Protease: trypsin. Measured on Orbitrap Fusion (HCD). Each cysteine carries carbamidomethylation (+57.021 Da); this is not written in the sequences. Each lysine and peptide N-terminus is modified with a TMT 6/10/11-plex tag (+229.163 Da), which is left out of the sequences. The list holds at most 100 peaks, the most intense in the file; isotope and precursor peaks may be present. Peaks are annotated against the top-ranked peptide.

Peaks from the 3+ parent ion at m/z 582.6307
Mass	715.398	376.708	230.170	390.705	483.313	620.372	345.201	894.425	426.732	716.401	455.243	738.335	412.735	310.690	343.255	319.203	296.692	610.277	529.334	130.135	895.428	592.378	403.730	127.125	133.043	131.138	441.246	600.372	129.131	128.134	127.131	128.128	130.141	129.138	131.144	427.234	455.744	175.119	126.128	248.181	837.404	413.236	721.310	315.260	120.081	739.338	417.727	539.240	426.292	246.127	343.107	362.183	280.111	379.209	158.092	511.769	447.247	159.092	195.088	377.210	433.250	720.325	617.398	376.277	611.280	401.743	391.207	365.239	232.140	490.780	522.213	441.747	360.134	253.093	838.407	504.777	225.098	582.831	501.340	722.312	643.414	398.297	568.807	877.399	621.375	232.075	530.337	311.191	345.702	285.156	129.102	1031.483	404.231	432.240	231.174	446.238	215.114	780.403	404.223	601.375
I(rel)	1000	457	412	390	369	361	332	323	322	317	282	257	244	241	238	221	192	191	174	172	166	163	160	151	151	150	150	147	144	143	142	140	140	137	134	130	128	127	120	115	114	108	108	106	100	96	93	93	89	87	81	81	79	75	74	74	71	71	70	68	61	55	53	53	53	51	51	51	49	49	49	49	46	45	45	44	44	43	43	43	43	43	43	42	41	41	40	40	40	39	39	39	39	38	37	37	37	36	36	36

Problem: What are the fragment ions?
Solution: [(715.398, "b4"), (230.170, "cleaved tag"), (894.425, "y8"), (426.732, "b5^2+"), (716.401, "b4 M+1"), (455.243, "b6^2+"), (738.335, "y6"), (343.255, "b1"), (610.277, "y5"), (529.334, "b2"), (130.135, "tag reporter"), (895.428, "y8 M+1"), (127.125, "tag reporter"), (133.043, "imm C(cam)"), (131.138, "tag reporter"), (600.372, "b3"), (129.131, "tag reporter"), (128.134, "tag reporter"), (127.131, "tag reporter"), (128.128, "tag reporter"), (130.141, "tag reporter"), (129.138, "tag reporter"), (131.144, "tag reporter"), (427.234, "b5^2+ M+1"), (455.744, "b6^2+ M+1"), (175.119, "y1"), (126.128, "tag reporter"), (837.404, "y7"), (721.310, "y6-NH3"), (315.260, "a1"), (120.081, "imm F"), (739.338, "y6 M+1"), (417.727, "b5-H2O^2+"), (539.240, "y4"), (362.183, "y3-NH3"), (379.209, "y3"), (158.092, "y1-NH3"), (159.092, "imm W"), (195.088, "internal-HG"), (611.280, "y5 M+1"), (232.140, "y2"), (522.213, "y4-NH3"), (360.134, "internal-QAC"), (253.093, "internal-DH"), (838.407, "y7 M+1"), (504.777, "b7^2+"), (225.098, "internal-DH-CO"), (501.340, "a2"), (722.312, "y6-NH3 M+1"), (568.807, "b8^2+"), (877.399, "y8-NH3"), (232.075, "internal-AC"), (530.337, "b2 M+1"), (285.156, "internal-GVQ"), (1031.483, "y9"), (231.174, "cleaved tag M+1"), (446.238, "b6-H2O^2+"), (215.114, "y2-NH3"), (601.375, "b3 M+1")]

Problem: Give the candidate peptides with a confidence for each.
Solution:
1. LWADHGVQACFGR 99%

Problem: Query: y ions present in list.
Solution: y1, y2, y3, y4, y5, y6, y7, y8 and y9.

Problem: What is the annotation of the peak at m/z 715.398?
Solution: m/z: 715.398 | Ion: b4 | Description: the first 4 residues (LWAD), charge 1+

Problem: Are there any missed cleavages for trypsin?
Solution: No site was missed.